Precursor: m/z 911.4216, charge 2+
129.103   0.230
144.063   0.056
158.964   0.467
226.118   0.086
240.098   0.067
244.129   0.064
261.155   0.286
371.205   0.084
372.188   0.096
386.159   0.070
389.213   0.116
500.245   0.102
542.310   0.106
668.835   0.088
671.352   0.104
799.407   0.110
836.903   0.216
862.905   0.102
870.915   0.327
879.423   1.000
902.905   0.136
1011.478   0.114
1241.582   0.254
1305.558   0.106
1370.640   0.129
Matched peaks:
* 129.103 = y1-18
* 244.129 = y2-17
* 261.155 = y2
* 371.205 = y3-18
* 372.188 = y3-17
* 389.213 = y3
* 500.245 = y4-17
* 542.310 = b4
* 671.352 = b5
* 799.407 = b6
* 879.423 = prec-64^2+
* 902.905 = prec-17^2+
* 1241.582 = b10-64
* 1305.558 = b10
Possible peptides:
- RKQEEQM(ox)ETEQQNK (prob. 90%)
Chemical formula: C71H120N24O30S | Precursor error: -2.0 ppm | Intensity explained: 62% | Backbone bonds with an ion: 6 of 13 | Protein's organism: Homo sapiens | Observed mass: 1820.829 Da | Residues the ladder does not order: R1-E4, M7-E10, N13-K14

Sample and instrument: Sample source (organism): Homo sapiens. Conditions of this sample: material: nuclear extract of leukemia cells; extract: BRD4 immunopurification, on-bead digest. The digestion used trypsin. The spectra come from Q Exactive, and fragmentation was by HCD.